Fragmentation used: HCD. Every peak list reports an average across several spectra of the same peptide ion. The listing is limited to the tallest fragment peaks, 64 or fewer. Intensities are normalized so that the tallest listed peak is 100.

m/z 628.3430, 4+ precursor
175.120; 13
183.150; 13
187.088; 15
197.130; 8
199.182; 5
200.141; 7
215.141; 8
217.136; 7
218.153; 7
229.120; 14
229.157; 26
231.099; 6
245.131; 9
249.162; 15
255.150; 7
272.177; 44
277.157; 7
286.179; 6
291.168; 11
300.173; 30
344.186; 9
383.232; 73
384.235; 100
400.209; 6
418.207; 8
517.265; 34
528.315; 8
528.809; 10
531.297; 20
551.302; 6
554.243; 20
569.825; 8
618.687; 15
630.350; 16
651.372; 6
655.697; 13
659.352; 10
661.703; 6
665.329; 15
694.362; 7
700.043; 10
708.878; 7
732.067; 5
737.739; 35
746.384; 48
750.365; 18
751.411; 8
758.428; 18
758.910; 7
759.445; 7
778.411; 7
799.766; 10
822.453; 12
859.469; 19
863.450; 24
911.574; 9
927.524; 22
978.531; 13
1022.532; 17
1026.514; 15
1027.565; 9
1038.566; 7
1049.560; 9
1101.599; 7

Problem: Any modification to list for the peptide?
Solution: None to report.

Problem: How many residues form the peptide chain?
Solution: Number of residues: 22.

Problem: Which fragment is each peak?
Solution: a2 = 272.177, y3 = 291.168, b2 = 300.173, y5 = 517.265, y10 2+ = 551.302, y17 3+ = 618.687, y6 = 630.350, y18 3+ = 661.703, y19 3+ = 700.043, y13 2+ = 708.878, y20 3+ = 737.739, y21 3+ = 799.766, y15 2+ = 822.453, y17 2+ = 927.524, b8-NH3 = 978.531, y19 2+ = 1049.560, y10 = 1101.599

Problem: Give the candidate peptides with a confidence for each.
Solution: LWLDEPLKVDSLSQQKLPEGSK - very strong, 99%

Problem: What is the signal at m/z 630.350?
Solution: That's y6 at m/z 630.350, in other words the last 6 residues (LPEGSK), charge 1+.

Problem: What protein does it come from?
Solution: Lipoprotein-releasing system transmembrane protein LolC (lolC, P0ADC3), residues 224 to 245.

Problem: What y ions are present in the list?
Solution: y3, y5, y6, y10, y13, y15, y17, y18, y19, y20 and y21.

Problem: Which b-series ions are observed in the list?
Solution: b2.